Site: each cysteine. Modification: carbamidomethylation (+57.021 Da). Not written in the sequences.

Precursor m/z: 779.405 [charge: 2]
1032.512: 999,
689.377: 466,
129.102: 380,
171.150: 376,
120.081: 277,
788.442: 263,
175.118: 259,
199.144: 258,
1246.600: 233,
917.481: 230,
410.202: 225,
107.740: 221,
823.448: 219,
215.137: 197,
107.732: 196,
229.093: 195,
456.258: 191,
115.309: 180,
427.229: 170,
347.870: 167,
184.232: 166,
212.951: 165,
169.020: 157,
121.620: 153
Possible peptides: {"VVNNVDEVCGIIAR": "near certain, 99%"}
Formula: C65H112N20O22S | Explained intensity: 54% | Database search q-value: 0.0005 | Protein match: Annexin (ASPBRDRAFT_38696, A0A1L9UX60) | Location: 317-330 | Precursor neutral mass: 1556.795 Da | Stretches of unproven order: C9-A13
Fragment annotation:
175.12 → y1 +R
689.38 → y6
788.44 → y7 +V
917.48 → y8 +E
1032.51 → y9 +D
199.14 → b2 +VV
427.23 → b4 +NN
410.20 → b4-NH3
171.15 → a2
229.09 → internal-NN

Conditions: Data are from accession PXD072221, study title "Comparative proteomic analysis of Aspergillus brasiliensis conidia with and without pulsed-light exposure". The sample comes from Aspergillus brasiliensis CBS 101740. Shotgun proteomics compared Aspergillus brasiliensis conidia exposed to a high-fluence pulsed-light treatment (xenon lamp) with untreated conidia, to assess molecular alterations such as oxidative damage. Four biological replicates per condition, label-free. Experimental condition: strain: CBS 101740; material: conidia; treatment: untreated control; dose: 0 J/cm2. Digestion of the proteins employed trypsin. For these measurements the instrument was Q Exactive HF.